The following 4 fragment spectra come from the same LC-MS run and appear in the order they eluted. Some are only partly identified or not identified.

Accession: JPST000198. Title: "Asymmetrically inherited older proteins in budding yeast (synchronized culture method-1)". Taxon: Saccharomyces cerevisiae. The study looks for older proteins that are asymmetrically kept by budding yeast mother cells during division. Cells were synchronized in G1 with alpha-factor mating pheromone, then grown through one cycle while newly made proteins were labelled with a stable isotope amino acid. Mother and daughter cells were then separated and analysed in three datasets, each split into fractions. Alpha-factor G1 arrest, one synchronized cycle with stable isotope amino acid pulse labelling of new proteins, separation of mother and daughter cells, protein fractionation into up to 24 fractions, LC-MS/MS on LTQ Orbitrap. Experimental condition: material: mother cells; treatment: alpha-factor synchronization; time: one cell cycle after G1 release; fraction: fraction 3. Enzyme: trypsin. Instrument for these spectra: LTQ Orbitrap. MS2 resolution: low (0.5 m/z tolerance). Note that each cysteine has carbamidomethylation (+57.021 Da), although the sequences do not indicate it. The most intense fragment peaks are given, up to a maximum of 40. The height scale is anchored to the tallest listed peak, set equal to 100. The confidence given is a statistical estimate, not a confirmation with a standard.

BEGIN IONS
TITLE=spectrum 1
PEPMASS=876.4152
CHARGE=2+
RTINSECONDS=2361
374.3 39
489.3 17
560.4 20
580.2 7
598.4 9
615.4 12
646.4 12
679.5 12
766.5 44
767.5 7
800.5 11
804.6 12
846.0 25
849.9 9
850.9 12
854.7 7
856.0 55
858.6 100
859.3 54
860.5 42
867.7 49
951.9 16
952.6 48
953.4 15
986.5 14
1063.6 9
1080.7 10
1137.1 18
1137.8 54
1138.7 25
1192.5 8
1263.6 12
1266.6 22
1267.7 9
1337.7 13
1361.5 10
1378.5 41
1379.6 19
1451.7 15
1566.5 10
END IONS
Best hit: unidentified
Precursor neutral mass: 1750.816 Da

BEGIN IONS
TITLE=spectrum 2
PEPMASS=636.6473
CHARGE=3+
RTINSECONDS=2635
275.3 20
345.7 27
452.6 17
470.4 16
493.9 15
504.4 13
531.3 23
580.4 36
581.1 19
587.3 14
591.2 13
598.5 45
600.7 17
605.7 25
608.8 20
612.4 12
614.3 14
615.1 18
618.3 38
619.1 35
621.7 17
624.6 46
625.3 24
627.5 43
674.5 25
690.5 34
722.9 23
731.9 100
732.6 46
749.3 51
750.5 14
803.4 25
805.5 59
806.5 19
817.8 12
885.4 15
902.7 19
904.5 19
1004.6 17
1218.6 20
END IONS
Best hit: no confident match
Precursor neutral mass: 1906.920 Da

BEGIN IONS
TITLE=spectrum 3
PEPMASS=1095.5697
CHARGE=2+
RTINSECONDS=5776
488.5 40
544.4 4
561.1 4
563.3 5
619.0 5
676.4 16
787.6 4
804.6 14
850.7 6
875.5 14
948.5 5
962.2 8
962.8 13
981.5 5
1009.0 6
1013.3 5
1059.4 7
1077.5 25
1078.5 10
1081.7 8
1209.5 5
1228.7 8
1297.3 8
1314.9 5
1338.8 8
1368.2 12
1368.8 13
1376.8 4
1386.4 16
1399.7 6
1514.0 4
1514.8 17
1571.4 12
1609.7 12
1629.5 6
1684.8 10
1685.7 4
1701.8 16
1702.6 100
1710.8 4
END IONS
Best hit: unidentified
Precursor neutral mass: 2189.125 Da

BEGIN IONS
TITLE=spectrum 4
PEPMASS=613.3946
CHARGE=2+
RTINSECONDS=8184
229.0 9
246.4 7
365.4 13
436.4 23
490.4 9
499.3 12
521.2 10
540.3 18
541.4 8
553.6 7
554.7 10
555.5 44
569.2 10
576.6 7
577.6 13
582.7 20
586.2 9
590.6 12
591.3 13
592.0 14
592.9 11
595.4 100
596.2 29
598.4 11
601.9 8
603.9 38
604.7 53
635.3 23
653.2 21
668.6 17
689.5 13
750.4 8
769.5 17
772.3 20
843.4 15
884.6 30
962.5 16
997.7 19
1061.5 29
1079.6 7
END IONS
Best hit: not identified
Precursor neutral mass: 1224.775 Da